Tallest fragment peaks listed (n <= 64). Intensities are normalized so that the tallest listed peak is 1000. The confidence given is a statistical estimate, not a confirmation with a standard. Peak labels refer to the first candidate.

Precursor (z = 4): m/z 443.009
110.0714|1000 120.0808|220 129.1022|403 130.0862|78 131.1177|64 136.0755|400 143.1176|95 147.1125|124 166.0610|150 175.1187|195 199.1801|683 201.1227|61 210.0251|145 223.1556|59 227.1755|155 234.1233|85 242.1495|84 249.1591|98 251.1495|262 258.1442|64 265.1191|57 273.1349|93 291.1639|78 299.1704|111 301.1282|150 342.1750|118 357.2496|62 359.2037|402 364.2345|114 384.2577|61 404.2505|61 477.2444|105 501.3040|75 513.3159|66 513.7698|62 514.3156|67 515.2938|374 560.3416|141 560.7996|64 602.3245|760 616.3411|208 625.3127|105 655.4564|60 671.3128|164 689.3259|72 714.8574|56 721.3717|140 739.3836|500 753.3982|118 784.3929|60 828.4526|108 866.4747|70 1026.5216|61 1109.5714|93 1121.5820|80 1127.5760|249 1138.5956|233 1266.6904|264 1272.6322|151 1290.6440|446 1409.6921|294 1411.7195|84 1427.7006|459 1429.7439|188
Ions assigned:
| m/z | ion |
|---|---|
| 175.12 | y1 |
| 359.20 | y3 |
| 515.29 | y5 |
| 616.34 | y6 |
| 753.40 | y7 |
| 1138.60 | y11 |
| 1266.69 | y12 |
| 1429.74 | y13 |
| 227.18 | b2 |
| 342.18 | y3-NH3 |
| 560.80 | y11-H2O++ |
| 199.18 | a2 |
| 223.16 | LH-CO internal |
| 251.15 | LH internal |
| 258.14 | TGV internal |
| 110.07 | immonium H |
| 136.08 | immonium Y |
Candidates:
  LLIYKASNLHTGVPSR 90%
Chemical formula: C80H133N23O22 | Monoisotopic mass: 1767.9996 Da | Matched intensity: 41% | Bond coverage: 9 of 15 | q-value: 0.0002 | Observed mass: 1768.007 Da | Order taken from the database: A6-L9, G12-V13, P14-S15

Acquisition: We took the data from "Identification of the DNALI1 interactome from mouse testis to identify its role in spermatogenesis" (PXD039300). The sample under study is from Mus musculus. Sample conditions: material: testis; genotype: wild type; treatment: anti-DNALI1 immunoprecipitation; extract: anti-DNALI1 immunoprecipitate; method: Orbitrap Fusion HCD DDA. Digested with trypsin. Charge deconvolution was applied to those fragments whose charge was readable.